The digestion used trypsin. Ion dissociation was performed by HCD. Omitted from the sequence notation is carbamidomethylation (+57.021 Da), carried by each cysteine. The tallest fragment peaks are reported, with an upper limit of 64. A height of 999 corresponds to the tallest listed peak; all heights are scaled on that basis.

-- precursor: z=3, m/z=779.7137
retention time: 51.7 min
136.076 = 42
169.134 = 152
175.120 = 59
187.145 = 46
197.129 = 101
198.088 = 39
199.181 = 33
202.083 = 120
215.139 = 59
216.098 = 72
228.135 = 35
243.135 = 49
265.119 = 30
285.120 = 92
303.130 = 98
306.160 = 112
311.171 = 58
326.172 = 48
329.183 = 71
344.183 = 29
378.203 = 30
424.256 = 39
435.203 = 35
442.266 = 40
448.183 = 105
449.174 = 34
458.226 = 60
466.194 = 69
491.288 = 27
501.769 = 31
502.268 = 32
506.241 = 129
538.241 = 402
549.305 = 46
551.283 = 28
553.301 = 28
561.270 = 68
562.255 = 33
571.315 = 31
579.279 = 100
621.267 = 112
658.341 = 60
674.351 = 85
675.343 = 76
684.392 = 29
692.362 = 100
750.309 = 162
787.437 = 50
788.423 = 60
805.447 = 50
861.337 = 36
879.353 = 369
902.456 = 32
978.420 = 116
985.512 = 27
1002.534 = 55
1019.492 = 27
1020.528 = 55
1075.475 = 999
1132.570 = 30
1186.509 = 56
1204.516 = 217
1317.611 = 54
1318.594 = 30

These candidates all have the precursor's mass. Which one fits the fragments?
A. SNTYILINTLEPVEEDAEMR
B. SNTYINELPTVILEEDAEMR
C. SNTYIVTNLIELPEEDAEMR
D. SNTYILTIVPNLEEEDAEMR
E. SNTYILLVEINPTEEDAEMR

A. Count of matched b and y ions: 18 for A, 11 for B, 11 for C, 12 for D and 13 for E.

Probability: 99%
Marked peaks: 136.076 is immonium Y, 169.134 is internal PV-CO, 175.120 is y1, 187.145 is internal TL-CO, 197.129 is internal PV, 198.088 is internal NT-H2O, 202.083 is b2, 215.139 is internal TL, 216.098 is internal NT, 228.135 is internal IN, 243.135 is internal LE, 265.119 is internal TY, 285.120 is b3-H2O, 303.130 is b3, 306.160 is y2, 311.171 is internal INT-H2O, 326.172 is internal EPV, 329.183 is internal INT, 344.183 is internal TLE, 378.203 is internal TYI, 435.203 is y3, 442.266 is internal LINT, 448.183 is b4-H2O, 458.226 is internal NTLE, 466.194 is b4, 491.288 is internal TYIL, 506.241 is y4, 538.241 is y9++, 551.283 is a5, 561.270 is b5-H2O, 562.255 is b5-NH3, 579.279 is b5, 621.267 is y5, 674.351 is b6-H2O, 692.362 is b6, 750.309 is y6, 787.437 is b7-H2O, 788.423 is b7-NH3, 805.447 is b7, 861.337 is y7-H2O, 879.353 is y7, 902.456 is b8-NH3, 978.420 is y8, 1002.534 is b9-H2O, 1075.475 is y9, 1186.509 is y10-H2O, 1204.516 is y10, 1317.611 is y11